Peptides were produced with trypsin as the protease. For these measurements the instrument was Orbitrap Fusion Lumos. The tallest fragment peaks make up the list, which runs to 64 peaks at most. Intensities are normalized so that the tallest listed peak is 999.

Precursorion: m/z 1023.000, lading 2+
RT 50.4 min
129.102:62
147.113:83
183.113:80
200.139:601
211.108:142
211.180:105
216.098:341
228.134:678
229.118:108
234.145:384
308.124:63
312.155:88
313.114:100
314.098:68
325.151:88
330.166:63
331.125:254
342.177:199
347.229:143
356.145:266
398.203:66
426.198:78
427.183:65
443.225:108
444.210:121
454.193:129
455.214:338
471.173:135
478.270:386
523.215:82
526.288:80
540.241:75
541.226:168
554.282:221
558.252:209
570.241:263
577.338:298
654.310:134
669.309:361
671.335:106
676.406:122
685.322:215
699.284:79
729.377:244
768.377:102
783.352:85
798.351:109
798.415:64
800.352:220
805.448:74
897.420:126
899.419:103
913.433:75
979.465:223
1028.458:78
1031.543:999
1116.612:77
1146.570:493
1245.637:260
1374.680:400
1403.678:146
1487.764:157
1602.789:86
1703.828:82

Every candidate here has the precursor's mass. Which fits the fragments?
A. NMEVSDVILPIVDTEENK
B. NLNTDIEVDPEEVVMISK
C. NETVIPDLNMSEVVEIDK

Answer: B

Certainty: 90%
Ion assignments:
1031.543: y9
228.134: b2
200.139: a2
1146.570: y10
1374.680: y12
478.270: y4
234.145: y2
216.098: internal NT
455.214: internal PEEV
577.338: y5
356.145: internal PEE
1245.637: y11
331.125: internal NTD
554.282: internal PEEVV
685.322: internal PEEVVM
558.252: b5
342.177: b3
541.226: b5-NH3
1487.764: y13
347.229: y3
211.108: b2-NH3
471.173: internal DPEE
654.310: b6-NH3
676.406: y6
444.210: internal LNTD
443.225: b4
229.118: internal DI
671.335: b6
313.114: internal NTD-H2O
312.155: internal VDP
325.151: b3-NH3
1602.789: y14
783.352: b7-NH3
147.113: y1
1703.828: y15
426.198: b4-NH3
540.241: b5-H2O
805.448: y7
330.166: internal TDI
129.102: y1-H2O